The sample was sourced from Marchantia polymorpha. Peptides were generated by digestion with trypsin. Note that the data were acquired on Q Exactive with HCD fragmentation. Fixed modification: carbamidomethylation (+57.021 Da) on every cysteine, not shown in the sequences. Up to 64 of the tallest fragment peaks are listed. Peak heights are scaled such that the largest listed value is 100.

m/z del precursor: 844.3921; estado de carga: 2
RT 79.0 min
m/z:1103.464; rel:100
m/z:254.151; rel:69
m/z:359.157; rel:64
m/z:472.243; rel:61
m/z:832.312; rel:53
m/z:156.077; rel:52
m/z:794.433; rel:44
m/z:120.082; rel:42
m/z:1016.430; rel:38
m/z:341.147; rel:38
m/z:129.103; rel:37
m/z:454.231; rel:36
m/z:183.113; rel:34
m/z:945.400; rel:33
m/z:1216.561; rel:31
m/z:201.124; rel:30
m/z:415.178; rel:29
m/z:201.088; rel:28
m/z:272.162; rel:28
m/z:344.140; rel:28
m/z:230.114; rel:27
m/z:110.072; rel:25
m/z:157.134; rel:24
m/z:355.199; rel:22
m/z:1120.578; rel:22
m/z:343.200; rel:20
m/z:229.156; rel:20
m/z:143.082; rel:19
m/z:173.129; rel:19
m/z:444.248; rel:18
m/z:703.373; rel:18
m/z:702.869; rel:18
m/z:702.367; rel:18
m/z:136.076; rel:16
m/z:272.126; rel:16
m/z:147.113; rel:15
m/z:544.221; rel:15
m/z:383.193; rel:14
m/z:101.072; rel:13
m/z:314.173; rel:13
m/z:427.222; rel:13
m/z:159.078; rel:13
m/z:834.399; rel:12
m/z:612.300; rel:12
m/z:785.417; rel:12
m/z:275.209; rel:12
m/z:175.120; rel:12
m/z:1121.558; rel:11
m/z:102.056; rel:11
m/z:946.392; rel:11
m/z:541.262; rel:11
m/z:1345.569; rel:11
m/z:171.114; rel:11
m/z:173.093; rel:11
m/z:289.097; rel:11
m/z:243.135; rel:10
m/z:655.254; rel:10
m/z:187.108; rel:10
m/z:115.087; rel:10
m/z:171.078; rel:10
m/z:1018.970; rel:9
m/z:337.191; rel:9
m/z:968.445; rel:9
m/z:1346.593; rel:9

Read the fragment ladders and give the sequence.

The precursor's neutral mass is 1686.770 Da, given m/z 844.3921 and charge 2+.

The y-ion series, read from the C-terminus, with a start of 19.018 (water plus a proton):
y1 156.077: +137.059 = H
y3 344.140: +188.063 = possibly G + M, or S + T (order not shown)
y4 415.178: +71.038 = A
y5 544.221: +129.043 = E
y7 832.312: +288.091 = possibly C(+57.02) + Q (order not shown)
y8 945.400: +113.088 = L/I
y9 1016.430: +71.030 = A
y10 1103.464: +87.034 = S
y11 1216.561: +113.097 = L/I
Remainder from the last y ion to MH+: 471.22 = an unassigned stretch

b-ion series, N-terminus onward, starting at 1.007 (a proton):
b2 201.124: +200.117 = possibly L/I + S, or T + V (order not shown)
b3 272.162: +71.038 = A
b4 343.200: +71.038 = A
b5 472.243: +129.043 = E

Result: [200.117 Da]AAELSAL[288.091 Da]EA[188.063 Da]H, incomplete where a mass is shown. I and L are not distinguished.

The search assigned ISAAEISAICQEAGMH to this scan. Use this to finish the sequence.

200.117 Da is IS, whose residues add up to 200.116.
288.091 Da is C[+57.0215]Q, whose residues add up to 288.089.
188.063 Da is GM, whose residues add up to 188.062.
Total: 1686.771 Da calculated, 1686.770 Da from the precursor.

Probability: 0.99
Peak annotations: 101.072 (imm Q), 102.056 (imm E), 110.072 (imm H), 115.087 (internal-AA-CO), 143.082 (internal-AA), 156.077 (y1), 159.078 (internal-SA), 173.093 (internal-AE-CO), 173.129 (a2), 183.113 (b2-H2O), 201.088 (internal-AE), 201.124 (b2), 230.114 (internal-SAA), 243.135 (internal-EI), 254.151 (b3-H2O), 272.126 (internal-AAE), 272.162 (b3), 289.097 (internal-CQ), 314.173 (internal-AEI), 343.200 (b4), 344.140 (y3), 359.157 (internal-SAAE), 415.178 (y4), 444.248 (a5), 454.231 (b5-H2O), 472.243 (b5), 544.221 (y5), 655.254 (y6-NH3), 832.312 (y7), 945.400 (y8), 1016.430 (y9), 1103.464 (y10), 1216.561 (y11)